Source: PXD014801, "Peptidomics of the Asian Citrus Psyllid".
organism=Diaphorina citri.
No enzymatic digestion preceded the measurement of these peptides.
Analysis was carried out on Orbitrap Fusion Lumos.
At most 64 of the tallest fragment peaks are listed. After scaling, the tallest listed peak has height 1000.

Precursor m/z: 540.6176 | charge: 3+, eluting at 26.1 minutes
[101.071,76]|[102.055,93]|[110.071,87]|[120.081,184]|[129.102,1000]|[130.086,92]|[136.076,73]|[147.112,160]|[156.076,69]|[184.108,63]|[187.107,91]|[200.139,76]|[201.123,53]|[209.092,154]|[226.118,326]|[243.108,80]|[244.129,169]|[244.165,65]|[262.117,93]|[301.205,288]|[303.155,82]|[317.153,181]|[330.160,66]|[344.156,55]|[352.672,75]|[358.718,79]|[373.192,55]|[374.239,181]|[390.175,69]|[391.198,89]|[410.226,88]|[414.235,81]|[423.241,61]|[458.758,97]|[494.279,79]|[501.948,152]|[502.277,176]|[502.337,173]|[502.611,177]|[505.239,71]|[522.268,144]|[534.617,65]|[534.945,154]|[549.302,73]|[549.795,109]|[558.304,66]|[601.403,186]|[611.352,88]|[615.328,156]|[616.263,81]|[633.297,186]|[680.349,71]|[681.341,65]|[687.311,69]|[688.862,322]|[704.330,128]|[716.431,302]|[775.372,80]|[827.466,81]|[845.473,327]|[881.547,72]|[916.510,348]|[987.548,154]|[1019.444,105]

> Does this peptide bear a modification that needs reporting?
No, nothing to report.

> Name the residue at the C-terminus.
K, that is, lysine.

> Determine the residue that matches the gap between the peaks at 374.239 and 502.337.
gap=128.098; residue=lysine (K); residue mass=128.095

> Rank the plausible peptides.
1. DKFNQAAEDVKNLK (confidence 0.99)

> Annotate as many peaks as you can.
imm. Q = 101.07, imm. E = 102.06, imm. F = 120.08, y1-H2O = 129.10, y1-NH3 = 130.09, y1 = 147.11, b2-H2O = 226.12, NQ internal = 243.11, b2 = 244.13, FN internal = 262.12, y5^2 = 301.21, b5^2 = 317.15, b6-NH3^2 = 344.16, b6^2 = 352.67, y6^2 = 358.72, y3 = 374.24, FNQ internal = 390.18, b3 = 391.20, y7-H2O^2 = 414.24, y7^2 = 423.24, y8^2 = 458.76, y9^2 = 494.28, y13^3 = 502.28, y4 = 502.34, y13^3 iso1 = 502.61, b4 = 505.24, parent-H2O^3 = 534.62, parent-NH3^3 = 534.95, y10-H2O^2 = 549.30, y10-NH3^2 = 549.80, y10^2 = 558.30, y5 = 601.40, y11^2 = 615.33, b5 = 633.30, y12-NH3^2 = 680.35, b6-NH3 = 687.31, y12^2 = 688.86, b6 = 704.33, y6 = 716.43, b7 = 775.37, y7-H2O = 827.47, y7 = 845.47, y8 = 916.51, y9 = 987.55, b9 = 1019.44